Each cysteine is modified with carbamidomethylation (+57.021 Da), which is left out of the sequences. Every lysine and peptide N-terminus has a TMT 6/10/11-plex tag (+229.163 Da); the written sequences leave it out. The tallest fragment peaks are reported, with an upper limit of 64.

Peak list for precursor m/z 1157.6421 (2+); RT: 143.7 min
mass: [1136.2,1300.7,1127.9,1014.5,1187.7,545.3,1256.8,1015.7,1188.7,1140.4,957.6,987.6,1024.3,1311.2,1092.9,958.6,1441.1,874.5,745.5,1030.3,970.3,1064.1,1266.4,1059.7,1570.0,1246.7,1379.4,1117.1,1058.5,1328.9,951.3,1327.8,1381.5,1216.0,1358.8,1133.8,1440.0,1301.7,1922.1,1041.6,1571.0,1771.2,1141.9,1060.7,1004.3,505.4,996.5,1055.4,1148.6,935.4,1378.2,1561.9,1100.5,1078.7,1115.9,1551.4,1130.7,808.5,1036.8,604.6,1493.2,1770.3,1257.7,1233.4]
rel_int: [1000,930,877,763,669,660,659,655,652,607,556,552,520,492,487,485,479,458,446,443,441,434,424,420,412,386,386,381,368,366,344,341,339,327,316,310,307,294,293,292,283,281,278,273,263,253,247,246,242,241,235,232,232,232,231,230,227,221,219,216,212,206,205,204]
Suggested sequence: EADTVELAELGPLLEEK
Chance of being right: 0.99
Theoretical neutral mass: 2313.2721 Da
Precursor error: -1.1 ppm
Intensity explained: 40%
Backbone bonds with an ion: 9 of 16
From protein: Adiponectin receptor protein 1 (ADIPOR1, Q96A54)
Residues: 21-37
Protein's organism: Homo sapiens
Measured neutral mass: 2313.270 Da
Stretches of unproven order: E1-D3, T4-V5, P12-E15, E16-K17
Peak identities:
505.4,y(2)+
957.6,y(6)+
1014.5,y(7)+
1127.9,y(8)+
1256.8,y(9)+
1327.8,y(10)+
1441.1,y(11)+
1570.0,y(12)+
1770.3,y(14)+
545.3,b(3)+
745.5,b(5)+
874.5,b(6)+
987.6,b(7)+
1058.5,b(8)+
1187.7,b(9)+
1300.7,b(10)+
1922.1,b(16)-NH3+
1148.6,precursor-H2O++
1257.7,y(9)+ 13C
1301.7,b(10)+ 13C
1571.0,y(12)+ 13C
1771.2,y(14)+ 13C

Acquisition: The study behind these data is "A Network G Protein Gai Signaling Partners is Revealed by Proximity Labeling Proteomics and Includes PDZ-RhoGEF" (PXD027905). The analysed material came from Homo sapiens. Peptides were generated by digestion with trypsin. How were the spectra acquired? On Orbitrap Fusion, using CID. Low-resolution MS/MS; allow 0.5 m/z on fragment masses.